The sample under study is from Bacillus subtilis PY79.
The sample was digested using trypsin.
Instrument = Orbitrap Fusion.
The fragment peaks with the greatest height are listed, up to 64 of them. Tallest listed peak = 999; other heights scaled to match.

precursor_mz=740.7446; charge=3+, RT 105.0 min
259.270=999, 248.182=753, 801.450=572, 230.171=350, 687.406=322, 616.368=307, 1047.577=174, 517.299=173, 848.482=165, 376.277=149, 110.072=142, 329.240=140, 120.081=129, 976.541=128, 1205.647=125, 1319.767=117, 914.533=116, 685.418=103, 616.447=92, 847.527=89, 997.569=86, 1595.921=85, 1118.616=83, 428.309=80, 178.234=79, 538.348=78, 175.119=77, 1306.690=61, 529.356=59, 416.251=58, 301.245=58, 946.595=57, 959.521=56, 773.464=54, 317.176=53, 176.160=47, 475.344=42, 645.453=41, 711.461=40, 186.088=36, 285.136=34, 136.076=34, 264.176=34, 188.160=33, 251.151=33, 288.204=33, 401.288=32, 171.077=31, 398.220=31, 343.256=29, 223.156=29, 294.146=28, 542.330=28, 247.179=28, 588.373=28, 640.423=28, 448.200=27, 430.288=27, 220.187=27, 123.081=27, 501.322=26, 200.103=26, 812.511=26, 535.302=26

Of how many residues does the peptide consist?
Length: 17 residues.

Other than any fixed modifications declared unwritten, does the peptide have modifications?
Yes. Reportable: a TMT 6/10/11-plex tag on the N-terminus.

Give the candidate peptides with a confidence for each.
(tmt)-WTVANLTSAAQYFHILR, very high

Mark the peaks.
b5 801.450 | whole tag 230.171 | b4 687.406 | b3 616.368 | y8 1047.577 | b2 517.299 | y6 848.482 | imm(H) 110.072 | imm(F) 120.081 | y7 976.541 | y10 1205.647 | b6 914.533 | y5 685.418 | b7-18 997.569 | y9 1118.616 | y4 538.348 | y1 175.119 | y11 1306.690 | b1 416.251 | y7-17 959.521 | internal AN 186.088 | internal FH 285.136 | imm(Y) 136.076 | internal HI 251.151 | y2 288.204 | y3 401.288 | internal FHI 398.220 | internal HI-28 223.156 | a3 588.373 | internal YFH 448.200 | internal AQ 200.103

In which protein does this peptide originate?
2-oxoglutarate dehydrogenase E1 component (odhA, P23129), residues 750 to 766.

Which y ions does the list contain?
y1, y2, y3, y4, y5, y6, y7, y8, y9, y10 and y11.